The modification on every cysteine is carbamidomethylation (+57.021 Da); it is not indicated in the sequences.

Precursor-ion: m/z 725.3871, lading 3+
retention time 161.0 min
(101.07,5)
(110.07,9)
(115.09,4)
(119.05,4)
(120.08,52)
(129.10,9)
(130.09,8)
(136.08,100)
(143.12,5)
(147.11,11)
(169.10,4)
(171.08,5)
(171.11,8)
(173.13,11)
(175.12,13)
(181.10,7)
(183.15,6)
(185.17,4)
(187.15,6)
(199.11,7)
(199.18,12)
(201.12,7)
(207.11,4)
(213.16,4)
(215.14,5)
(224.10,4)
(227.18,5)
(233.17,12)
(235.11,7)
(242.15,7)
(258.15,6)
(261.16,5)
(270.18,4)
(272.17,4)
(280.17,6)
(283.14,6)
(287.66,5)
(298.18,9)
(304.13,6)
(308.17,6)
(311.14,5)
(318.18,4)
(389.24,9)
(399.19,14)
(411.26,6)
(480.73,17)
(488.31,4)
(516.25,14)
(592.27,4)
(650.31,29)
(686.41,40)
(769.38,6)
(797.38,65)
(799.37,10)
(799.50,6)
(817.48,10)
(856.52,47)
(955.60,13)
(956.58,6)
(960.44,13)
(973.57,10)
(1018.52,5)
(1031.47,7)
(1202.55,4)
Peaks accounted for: [(147.11, "y1"), (389.24, "y3"), (488.31, "y4"), (686.41, "y6"), (799.50, "y7"), (856.52, "y8"), (308.17, "b2"), (650.31, "b6"), (797.38, "b7"), (399.19, "b7 2+"), (960.44, "b8"), (480.73, "b8 2+"), (1031.47, "b9"), (516.25, "b9 2+"), (129.10, "y1-H2O"), (130.09, "y1-NH3"), (258.15, "y2-H2O"), (1202.55, "b11-NH3"), (769.38, "a7"), (143.12, "GL-CO internal"), (171.11, "GL internal"), (173.13, "TV-CO internal"), (181.10, "PT-H2O internal"), (185.17, "VL-CO internal"), (199.11, "PT internal"), (201.12, "TV internal"), (207.11, "YA-CO internal"), (213.16, "VL internal"), (235.11, "YA internal"), (270.18, "VGL internal"), (280.17, "PTV-H2O internal"), (283.14, "FY-CO internal"), (298.18, "PTV internal"), (311.14, "FY internal"), (411.26, "LPTV internal"), (110.07, "immonium H"), (120.08, "immonium F"), (136.08, "immonium Y")]
Best hit: [Acetyl]-HKGGPMFYASTVGLPTVLEK (confident)
Molecular formula: C100H156N24O28S
Calculated mass: 2173.1242 Da
Precursor error: +7.0 ppm
Matched intensity: 77%
Bonds covered: 11 of 19
Protein's organism: Homo sapiens
Precursor neutral mass: 2173.139 Da

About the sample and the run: Species sampled: Homo sapiens. Experimental condition: method: Q Exactive, LC-MS/MS. The digesting enzyme was trypsin. These are HCD spectra.